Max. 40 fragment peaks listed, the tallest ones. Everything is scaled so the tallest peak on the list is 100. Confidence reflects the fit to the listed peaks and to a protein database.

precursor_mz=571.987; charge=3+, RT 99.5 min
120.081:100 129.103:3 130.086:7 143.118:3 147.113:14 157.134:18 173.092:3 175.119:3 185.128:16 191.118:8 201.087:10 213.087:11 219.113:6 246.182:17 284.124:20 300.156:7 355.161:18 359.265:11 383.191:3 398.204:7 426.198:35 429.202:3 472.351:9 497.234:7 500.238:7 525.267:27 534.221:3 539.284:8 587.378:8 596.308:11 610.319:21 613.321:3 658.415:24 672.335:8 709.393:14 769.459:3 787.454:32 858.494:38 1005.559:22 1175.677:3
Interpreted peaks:
147.113 y1 +K
246.182 y2 +V
359.265 y3 +I
472.351 y4 +L
587.378 y5 +D
658.415 y6 +A
787.454 y7 +E
858.494 y8 +A
1005.559 y9 +F
1175.677 y11 +AV
185.128 b2 +IA
539.284 b6
610.319 b7 +A
709.393 b8 +V
129.103 y1-H2O
130.086 y1-NH3
157.134 a2
173.092 internal AE-CO
191.118 internal FA-CO
201.087 internal AE
213.087 internal PD
219.113 internal FA
284.124 internal APD
300.156 internal ADL
355.161 internal APDA
426.198 internal PDAAA
429.202 internal EADL
525.267 internal PDAAAV
120.081 immonium F
Rank 1: IAPDAAAVFAEADLIVK
Confidence in the match: 99%
Lower-ranked matches: none
Mods: none
Elemental formula: C79H128N18O24
Calculated mass: 1712.9349 Da
Share of listed intensity explained: 90%
Bonds covered: 12 of 16
Taxon: Paracoccus denitrificans
Measured neutral mass: 1712.939 Da
Stretches of unproven order: I1-A2, P3-A6

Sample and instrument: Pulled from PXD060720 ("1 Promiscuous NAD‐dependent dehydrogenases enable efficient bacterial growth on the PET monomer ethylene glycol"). Sample: Paracoccus denitrificans SD1. The protein sample was treated with trypsin for digestion. Recorded with HCD fragmentation (instrument: Orbitrap Exploris 480).